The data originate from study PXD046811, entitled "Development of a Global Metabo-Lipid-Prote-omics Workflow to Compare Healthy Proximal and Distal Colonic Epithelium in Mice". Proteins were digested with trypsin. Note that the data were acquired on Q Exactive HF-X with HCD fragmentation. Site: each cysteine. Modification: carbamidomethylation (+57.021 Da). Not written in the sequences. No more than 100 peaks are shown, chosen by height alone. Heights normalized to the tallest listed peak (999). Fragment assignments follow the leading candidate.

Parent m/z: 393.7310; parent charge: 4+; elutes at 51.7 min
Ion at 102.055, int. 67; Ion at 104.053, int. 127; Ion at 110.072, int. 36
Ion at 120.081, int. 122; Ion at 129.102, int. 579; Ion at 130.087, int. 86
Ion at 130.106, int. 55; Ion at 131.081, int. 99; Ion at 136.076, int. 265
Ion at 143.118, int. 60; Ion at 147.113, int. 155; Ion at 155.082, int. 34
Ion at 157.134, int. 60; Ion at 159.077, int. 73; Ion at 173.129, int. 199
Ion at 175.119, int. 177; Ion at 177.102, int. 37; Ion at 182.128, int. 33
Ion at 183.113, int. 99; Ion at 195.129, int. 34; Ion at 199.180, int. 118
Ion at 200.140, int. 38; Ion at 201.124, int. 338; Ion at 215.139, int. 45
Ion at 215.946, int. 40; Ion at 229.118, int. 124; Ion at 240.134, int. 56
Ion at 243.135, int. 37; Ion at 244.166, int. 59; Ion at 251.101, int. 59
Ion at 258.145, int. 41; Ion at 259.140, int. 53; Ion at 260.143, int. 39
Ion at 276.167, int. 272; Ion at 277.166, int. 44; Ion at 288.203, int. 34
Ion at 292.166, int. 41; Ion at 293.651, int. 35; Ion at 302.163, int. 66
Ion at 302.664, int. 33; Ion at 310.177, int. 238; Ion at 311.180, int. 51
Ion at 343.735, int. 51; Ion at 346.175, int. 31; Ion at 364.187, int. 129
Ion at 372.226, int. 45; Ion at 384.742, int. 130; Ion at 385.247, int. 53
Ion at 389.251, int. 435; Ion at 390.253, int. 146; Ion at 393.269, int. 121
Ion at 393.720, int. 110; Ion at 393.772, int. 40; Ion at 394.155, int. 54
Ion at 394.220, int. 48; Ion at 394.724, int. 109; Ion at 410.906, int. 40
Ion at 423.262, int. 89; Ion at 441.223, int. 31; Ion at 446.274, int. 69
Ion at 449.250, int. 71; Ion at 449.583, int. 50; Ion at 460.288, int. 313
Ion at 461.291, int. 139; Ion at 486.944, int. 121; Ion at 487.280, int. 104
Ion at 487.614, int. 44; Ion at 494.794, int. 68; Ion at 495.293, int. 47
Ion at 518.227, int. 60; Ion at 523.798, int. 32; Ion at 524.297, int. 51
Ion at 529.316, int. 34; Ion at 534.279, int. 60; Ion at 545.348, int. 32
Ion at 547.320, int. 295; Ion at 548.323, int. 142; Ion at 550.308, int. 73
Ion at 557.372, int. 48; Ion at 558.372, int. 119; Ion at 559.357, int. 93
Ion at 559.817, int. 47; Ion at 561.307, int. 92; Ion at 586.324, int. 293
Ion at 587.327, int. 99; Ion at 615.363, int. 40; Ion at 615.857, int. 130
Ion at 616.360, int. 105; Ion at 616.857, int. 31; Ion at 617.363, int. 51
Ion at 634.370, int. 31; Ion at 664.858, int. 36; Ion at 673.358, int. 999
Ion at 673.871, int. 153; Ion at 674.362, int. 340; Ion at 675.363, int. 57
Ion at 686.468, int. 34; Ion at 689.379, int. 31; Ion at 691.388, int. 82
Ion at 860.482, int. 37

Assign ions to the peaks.
102.06 immonium E, 129.10 y1-H2O, 130.09 y1-NH3, 130.11 y1-H2O iso1, 147.11 y1, 199.18 a2, 258.15 y2-NH3, 372.23 int(KDK), 410.91 y10^3+, 449.25 y11^3+, 449.58 y11^3+ iso1, 486.94 y12^3+, 487.28 y12^3+ iso1, 487.61 y12^3+ iso2, 494.79 y8^2+, 495.29 y8^2+ iso1, 550.31 y9-H2O^2+, 615.86 y10^2+, 616.36 y10^2+ iso1, 616.86 y10^2+ iso2, 664.86 y11-NH3^2+, 860.48 y7

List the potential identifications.
ILDLEKDKTQLQK
Estimated confidence: very high
Another precursor seems to contribute: MKEELSALTR (3+, m/z 393.21): 175.12 y1, 260.14 b2, 276.17 y2, 389.25 y3, 460.29 y4, 518.23 b4, 547.32 y5